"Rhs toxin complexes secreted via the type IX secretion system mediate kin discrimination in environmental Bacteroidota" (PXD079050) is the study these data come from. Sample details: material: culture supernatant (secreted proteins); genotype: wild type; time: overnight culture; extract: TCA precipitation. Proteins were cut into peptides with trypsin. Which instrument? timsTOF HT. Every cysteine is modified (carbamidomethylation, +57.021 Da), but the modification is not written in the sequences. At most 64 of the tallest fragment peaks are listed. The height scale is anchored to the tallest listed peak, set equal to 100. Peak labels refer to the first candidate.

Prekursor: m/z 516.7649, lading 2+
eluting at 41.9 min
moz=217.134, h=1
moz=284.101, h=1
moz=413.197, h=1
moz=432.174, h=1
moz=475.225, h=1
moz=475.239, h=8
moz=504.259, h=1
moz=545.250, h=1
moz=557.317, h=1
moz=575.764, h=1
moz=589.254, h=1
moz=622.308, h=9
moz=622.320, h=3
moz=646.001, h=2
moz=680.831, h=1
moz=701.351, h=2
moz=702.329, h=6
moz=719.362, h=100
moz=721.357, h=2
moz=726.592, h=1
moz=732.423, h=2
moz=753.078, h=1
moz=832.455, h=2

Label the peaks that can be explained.
475.239 -> y3; 545.250 -> int(PFWN); 622.308 -> y4; 702.329 -> y5-NH3; 719.362 -> y5; 832.455 -> y6

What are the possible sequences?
{"EAIPFWNR": "99%"}